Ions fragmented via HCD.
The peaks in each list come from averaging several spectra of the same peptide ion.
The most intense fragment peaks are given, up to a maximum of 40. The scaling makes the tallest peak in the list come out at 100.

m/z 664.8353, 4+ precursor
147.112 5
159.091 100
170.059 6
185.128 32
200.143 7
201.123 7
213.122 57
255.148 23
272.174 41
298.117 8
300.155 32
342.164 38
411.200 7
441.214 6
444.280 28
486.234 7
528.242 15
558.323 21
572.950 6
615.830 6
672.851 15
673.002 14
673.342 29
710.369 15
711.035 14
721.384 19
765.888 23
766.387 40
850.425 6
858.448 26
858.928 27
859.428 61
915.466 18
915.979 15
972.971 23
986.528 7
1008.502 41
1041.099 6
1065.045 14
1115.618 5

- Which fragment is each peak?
    147.112 y1
  159.091 Imm-W
  185.128 a2
  201.123 internal-SL
  213.122 b2
  300.155 internal-LAD
  342.164 b3
  444.280 y4
  486.234 internal-WLAD
  528.242 b4
  558.323 y5
  572.950 y13³⁺
  672.851 y11²⁺
  710.369 y17³⁺
  721.384 y6
  765.888 y12²⁺
  766.387 y12²⁺ 13C
  850.425 y13-NH3²⁺
  858.448 y7
  858.928 y13²⁺
  915.466 y14²⁺
  915.979 y14²⁺ 13C
  972.971 y15²⁺
  986.528 y8
  1008.502 y16²⁺
  1065.045 y17²⁺

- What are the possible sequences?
  A(fo)LEWLADIWWDDKKHYNPSLK
Confidence: 99%

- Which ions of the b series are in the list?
  b2, b3 and b4.

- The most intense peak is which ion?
  The peak at m/z 159.091 belongs to Imm-W, i.e. the immonium ion of tryptophan.